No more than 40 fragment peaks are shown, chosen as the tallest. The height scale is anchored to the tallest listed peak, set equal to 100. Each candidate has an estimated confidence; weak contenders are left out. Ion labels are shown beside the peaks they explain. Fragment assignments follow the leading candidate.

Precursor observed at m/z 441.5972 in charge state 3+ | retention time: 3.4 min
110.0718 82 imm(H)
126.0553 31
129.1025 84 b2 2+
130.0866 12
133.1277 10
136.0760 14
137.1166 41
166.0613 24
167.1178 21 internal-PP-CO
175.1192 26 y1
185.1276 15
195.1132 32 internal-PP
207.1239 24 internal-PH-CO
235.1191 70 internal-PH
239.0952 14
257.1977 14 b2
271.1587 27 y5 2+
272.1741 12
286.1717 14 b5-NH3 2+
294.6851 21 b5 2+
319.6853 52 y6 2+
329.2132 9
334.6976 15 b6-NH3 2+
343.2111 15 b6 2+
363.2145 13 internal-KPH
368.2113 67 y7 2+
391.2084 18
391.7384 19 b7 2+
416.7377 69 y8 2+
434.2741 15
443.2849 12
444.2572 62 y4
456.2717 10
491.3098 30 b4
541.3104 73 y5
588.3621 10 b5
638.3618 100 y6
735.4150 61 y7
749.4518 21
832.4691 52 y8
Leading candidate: KKPHPPPPPATR
Posterior probability: 0.99
Elemental formula: C61H99N19O14
Calculated monoisotopic mass: 1321.7619 Da
Precursor error: +5.9 ppm
Explained intensity: 80%
Bond coverage: 7 of 11
Taxon: Homo sapiens

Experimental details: The sample analysed here came from Homo sapiens. Protease used: trypsin. The fragmentation method was HCD.